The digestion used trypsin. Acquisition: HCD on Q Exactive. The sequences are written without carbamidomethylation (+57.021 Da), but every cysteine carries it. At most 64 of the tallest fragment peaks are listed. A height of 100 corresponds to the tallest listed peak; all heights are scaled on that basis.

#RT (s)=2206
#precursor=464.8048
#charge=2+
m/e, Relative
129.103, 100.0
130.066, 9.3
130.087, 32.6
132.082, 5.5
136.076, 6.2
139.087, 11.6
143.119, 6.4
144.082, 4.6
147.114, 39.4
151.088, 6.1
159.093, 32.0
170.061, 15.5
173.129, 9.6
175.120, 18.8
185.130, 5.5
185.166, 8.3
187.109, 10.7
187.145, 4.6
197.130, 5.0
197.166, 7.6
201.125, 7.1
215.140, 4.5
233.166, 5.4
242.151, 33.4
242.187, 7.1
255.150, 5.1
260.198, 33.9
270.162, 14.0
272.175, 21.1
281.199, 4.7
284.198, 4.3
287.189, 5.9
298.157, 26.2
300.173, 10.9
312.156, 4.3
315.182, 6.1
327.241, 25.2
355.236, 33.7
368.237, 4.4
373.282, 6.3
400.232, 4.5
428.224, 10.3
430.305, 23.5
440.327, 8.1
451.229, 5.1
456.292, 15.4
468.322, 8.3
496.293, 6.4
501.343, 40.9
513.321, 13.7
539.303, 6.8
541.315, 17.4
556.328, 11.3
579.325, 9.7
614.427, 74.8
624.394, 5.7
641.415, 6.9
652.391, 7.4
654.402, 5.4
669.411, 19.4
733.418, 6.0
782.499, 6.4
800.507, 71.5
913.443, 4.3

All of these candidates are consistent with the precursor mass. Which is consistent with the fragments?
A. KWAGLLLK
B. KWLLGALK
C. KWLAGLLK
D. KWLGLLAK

Option C. The number of matched b and y ions is 9 for A, 8 for B, 11 for C and 6 for D.

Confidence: near certain
Annotation: y1 (147.114) | y2 (260.198) | y3 (373.282) | y4 (430.305) | y5 (501.343) | y6 (614.427) | y7 (800.507) | b2 (315.182) | b5 (556.328) | b6 (669.411) | b7 (782.499) | y1-H2O (129.103) | y1-NH3 (130.087) | y2-H2O (242.187) | b2-NH3 (298.157) | b5-NH3 (539.303) | b6-NH3 (652.391) | a2 (287.189) | a6 (641.415) | precursor-NH3++ (456.292) | internal LA (185.130) | internal LAG (242.151) | internal WL-CO (272.175) | internal GLL (284.198) | internal WL (300.173) | internal LAGL (355.236) | immonium W (159.093)